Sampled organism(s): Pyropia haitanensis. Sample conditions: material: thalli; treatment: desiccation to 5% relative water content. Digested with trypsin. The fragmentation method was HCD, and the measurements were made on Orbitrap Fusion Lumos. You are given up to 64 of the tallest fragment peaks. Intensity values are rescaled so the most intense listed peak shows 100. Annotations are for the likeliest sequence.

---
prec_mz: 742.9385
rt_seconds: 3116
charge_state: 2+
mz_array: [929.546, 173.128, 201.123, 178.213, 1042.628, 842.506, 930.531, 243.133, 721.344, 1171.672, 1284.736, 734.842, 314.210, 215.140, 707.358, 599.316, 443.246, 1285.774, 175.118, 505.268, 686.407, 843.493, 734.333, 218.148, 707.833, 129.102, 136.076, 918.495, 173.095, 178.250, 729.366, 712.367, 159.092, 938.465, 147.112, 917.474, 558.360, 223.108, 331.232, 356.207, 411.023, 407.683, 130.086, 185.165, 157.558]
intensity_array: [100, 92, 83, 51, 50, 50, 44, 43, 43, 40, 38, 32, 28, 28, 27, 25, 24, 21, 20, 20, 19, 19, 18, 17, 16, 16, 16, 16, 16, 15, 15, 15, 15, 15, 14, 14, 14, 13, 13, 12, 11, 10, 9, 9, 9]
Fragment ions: 147.112 [y1]; 218.148 [y2]; 331.232 [y3]; 558.360 [y5]; 686.407 [y6]; 842.506 [y8]; 929.546 [y9]; 1042.628 [y10]; 1171.672 [y11]; 1284.736 [y12]; 201.123 [b2]; 314.210 [b3]; 443.246 [b4]; 129.102 [y1-H2O]; 130.086 [y1-NH3]; 173.128 [a2]; 215.140 [LE-CO internal]; 243.133 [LE internal]
Proposed sequence: TVLELSGVQNILAK
Probability: 0.99
Error: +1.0 ppm | Intensity explained: 56% | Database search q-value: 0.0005 | Measured neutral mass: 1483.862 Da